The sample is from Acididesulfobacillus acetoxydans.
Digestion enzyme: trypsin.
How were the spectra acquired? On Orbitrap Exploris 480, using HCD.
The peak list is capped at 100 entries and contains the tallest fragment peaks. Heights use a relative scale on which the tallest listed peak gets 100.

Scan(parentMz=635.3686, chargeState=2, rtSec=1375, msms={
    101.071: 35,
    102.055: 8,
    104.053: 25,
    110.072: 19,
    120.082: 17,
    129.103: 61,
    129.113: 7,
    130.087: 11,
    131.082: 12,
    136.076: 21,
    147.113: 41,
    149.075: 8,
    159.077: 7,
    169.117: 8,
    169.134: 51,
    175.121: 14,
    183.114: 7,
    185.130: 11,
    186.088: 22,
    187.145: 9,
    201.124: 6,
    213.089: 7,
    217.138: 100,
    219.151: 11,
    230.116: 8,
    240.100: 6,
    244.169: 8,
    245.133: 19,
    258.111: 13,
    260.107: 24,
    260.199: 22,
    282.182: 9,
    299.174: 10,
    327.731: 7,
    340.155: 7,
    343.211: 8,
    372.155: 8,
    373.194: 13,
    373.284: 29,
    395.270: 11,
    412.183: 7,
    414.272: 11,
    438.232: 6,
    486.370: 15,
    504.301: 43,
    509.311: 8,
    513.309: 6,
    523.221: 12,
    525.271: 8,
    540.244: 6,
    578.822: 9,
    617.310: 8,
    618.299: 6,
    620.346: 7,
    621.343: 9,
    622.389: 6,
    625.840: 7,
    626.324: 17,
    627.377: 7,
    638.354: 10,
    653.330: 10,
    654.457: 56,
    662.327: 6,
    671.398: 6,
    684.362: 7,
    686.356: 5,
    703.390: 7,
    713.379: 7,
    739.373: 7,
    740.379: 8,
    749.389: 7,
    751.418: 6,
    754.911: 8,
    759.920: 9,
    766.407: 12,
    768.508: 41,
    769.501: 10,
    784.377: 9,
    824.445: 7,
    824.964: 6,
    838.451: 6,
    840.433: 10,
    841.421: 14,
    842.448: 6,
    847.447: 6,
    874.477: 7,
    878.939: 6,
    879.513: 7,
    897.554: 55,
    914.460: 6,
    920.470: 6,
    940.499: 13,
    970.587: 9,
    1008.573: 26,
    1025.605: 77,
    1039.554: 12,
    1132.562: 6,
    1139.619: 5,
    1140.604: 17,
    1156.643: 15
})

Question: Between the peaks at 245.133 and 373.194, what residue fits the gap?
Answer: gap=128.061; residue=glutamine (Q); residue mass=128.059

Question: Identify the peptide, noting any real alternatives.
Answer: IMQENPAIIIK, very strong

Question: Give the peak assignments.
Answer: {"immonium Q": 101.071, "immonium E": 102.055, "immonium M": 104.053, "y1-H2O": 129.103, "y1-NH3": 130.087, "y1": 147.113, "internal-AI": 185.130, "a2": 217.138, "internal-QE-CO": 230.116, "internal-QE-H2O": 240.100, "b2": 245.133, "internal-QE": 258.111, "internal-MQ": 260.107, "y2": 260.199, "internal-PAI": 282.182, "y6²⁺": 327.731, "internal-QEN": 372.155, "b3": 373.194, "y3": 373.284, "internal-PAII": 395.270, "internal-ENPA": 412.183, "y4": 486.370, "y9-H2O²⁺": 504.301, "y9²⁺": 513.309, "y10²⁺": 578.822, "y6": 654.457, "y7": 768.508, "b7": 784.377, "y8": 897.554, "y9-NH3": 1008.573, "y9": 1025.605, "y10-NH3": 1139.619, "y10": 1156.643}

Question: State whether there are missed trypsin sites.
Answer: None were missed.

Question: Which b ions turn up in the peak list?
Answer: b2, b3 and b7.

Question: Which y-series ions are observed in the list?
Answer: y1, y2, y3, y4, y6, y7, y8, y9 and y10.

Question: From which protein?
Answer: Bacterial extracellular solute-binding protein (DEACI_0318, A0A8S0WVL6), residues 69 to 79.